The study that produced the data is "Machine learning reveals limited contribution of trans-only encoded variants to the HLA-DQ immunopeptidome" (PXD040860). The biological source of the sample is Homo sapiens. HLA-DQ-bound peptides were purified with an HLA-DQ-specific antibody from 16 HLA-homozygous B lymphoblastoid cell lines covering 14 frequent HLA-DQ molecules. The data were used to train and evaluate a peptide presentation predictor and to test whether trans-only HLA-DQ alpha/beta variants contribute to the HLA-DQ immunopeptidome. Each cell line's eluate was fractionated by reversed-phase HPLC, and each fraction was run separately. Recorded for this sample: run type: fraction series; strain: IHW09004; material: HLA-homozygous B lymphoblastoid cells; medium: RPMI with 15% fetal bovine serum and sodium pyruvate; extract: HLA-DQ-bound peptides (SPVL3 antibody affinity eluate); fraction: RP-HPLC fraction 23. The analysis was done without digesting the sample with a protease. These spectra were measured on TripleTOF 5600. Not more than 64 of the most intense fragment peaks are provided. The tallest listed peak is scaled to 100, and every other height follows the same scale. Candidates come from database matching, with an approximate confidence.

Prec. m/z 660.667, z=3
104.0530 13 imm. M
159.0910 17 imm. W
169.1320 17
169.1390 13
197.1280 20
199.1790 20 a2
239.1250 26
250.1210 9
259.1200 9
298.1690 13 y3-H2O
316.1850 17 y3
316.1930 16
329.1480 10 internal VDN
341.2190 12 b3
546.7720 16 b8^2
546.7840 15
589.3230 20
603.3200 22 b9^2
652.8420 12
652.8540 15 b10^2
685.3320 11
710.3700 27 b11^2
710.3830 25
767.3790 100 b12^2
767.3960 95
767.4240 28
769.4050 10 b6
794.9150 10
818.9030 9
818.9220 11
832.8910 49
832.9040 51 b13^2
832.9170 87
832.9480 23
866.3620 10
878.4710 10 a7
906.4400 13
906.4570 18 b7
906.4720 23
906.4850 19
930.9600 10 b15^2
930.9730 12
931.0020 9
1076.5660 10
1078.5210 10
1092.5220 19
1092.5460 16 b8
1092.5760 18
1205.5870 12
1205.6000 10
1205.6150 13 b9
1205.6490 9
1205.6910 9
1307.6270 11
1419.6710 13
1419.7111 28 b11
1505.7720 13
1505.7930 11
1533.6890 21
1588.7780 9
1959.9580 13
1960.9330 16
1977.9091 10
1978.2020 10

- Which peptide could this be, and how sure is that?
  LLNYQHHWIVDNMPVT
Est. probability: 99%
Other candidates: -

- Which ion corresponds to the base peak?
  The peak at m/z 767.3790 is the ion b12^2, which here means the first 12 residues (LLNYQHHWIVDN), charge 2+.

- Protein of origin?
  Transmembrane 9 superfamily member 2 (TM9SF2, Q99805), residues 147 to 162.

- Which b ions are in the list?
  b3, b6, b7, b8, b9, b10, b11, b12, b13 and b15.